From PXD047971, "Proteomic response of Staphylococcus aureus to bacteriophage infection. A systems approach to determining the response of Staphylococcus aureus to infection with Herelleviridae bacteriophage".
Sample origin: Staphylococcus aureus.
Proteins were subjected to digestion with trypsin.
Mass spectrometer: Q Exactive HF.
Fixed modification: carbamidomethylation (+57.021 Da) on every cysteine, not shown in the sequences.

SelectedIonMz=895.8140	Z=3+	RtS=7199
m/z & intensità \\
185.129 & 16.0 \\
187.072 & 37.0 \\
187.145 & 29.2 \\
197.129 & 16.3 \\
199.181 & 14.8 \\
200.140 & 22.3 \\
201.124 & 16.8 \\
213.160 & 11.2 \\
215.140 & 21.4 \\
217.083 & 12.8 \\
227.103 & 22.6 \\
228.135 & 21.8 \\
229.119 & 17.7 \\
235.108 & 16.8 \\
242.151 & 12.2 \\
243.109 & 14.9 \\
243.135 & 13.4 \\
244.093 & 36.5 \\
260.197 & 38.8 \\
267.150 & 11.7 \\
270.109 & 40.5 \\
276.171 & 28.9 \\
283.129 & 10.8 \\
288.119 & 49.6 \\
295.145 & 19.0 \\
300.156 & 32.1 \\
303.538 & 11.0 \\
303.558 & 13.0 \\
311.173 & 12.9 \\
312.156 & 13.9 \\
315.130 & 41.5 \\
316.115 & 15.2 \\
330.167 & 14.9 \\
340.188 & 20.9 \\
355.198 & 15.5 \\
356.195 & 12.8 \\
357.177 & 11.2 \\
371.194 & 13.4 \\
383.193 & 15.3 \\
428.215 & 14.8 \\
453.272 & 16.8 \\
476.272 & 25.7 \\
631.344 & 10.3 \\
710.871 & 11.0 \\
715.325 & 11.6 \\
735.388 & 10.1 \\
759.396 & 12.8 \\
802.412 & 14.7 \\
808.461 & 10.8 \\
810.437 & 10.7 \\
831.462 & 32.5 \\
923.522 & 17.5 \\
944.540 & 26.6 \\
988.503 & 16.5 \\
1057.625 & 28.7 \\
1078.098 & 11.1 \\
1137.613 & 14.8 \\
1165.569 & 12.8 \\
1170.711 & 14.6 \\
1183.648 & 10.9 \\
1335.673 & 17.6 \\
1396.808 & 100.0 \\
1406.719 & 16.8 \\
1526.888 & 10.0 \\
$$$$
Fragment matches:
260.197: y2 +LK
476.272: y4 +TD
831.462: y7 +NQI
944.540: y8 +I
1057.625: y9 +I
1170.711: y10 +I
1396.808: y12 +PE
187.072: b2 +AD
288.119: b3 +T
715.325: b7
270.109: b3-H2O
383.193: b4-H2O
300.156: int. LAD
312.156: int. DTI-H2O
315.130: int. DQA
330.167: int. DTI
340.188: int. PEI
355.198: int. KPE
356.195: int. INQ
357.177: int. IDQ
371.194: int. ALAD
428.215: int. IDQA
453.272: int. PEII
Ranking:
* ADTIDQALADFKPEIIINQITDLK 0.90
Modified residues: none
Molecular formula: C120H197N29O40
Share of listed intensity explained: 49%
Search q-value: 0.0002
Order taken from the database: A1-D2, I4-A7, L8-K12, P13-E14, N18-I20, T21-D22, L23-K24